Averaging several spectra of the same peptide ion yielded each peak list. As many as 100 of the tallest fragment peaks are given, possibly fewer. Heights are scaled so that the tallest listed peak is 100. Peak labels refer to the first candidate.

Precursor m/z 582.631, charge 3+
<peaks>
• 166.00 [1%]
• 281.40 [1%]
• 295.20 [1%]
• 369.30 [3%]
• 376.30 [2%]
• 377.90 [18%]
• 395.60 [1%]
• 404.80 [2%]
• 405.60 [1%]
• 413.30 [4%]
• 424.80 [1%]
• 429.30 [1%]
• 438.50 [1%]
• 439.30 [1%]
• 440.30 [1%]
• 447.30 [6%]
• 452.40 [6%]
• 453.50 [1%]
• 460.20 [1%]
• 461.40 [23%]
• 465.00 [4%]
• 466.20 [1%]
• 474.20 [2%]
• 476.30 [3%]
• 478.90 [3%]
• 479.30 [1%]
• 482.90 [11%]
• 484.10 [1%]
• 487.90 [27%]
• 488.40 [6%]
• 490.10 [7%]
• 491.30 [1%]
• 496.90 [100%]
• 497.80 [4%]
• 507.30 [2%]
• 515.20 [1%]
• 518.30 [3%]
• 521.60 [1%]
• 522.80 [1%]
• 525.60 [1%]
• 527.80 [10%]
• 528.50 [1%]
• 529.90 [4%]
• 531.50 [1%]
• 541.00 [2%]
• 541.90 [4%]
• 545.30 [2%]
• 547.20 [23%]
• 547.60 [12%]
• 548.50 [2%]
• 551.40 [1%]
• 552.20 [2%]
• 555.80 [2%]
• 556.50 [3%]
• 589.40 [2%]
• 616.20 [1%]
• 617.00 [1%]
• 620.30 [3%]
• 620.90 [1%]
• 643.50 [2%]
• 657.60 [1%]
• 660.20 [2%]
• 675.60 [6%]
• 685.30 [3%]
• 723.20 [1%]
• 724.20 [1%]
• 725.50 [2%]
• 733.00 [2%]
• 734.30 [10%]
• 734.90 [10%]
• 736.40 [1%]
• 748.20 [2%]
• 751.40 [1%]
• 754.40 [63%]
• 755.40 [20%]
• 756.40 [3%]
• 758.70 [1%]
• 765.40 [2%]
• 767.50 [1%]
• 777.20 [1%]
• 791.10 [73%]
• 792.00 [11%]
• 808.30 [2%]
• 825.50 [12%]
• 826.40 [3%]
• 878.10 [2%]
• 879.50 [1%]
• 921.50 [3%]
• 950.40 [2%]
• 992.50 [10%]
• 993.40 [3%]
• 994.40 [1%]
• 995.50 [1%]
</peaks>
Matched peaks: 754.40 -> y7+, 377.90 -> y7++, 825.50 -> y8+, 413.30 -> y8++, 620.30 -> y12++, 507.30 -> b6+, 376.30 -> b8++, 404.80 -> b9++, 921.50 -> b10+, 461.40 -> b10++, 992.50 -> b11+, 496.90 -> b11++, 545.30 -> b12++, 734.30 -> b16++, 791.10 -> b17++, 527.80 -> b17+++, 487.90 -> b11-H2O++, 755.40 -> y7+ isotope, 826.40 -> y8+ isotope, 993.40 -> b11+ isotope
Assignment: SGHPGAPM[Oxidation]GLAPAAHVLF
Certainty: near certain
Modified residues: oxidation on M8; Molecular formula: C79H120N22O21S; Intensity explained: 65%; Source protein: Probable transketolase (SPBC2G5.05, Q9URM2); Location: 30-47; Residues the ladder does not order: S1-A6, P7-M8, A13-V16

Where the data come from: Material from Schizosaccharomyces pombe was analysed. Fragmented using CID. The fragment scans are low resolution (about ±0.5 m/z).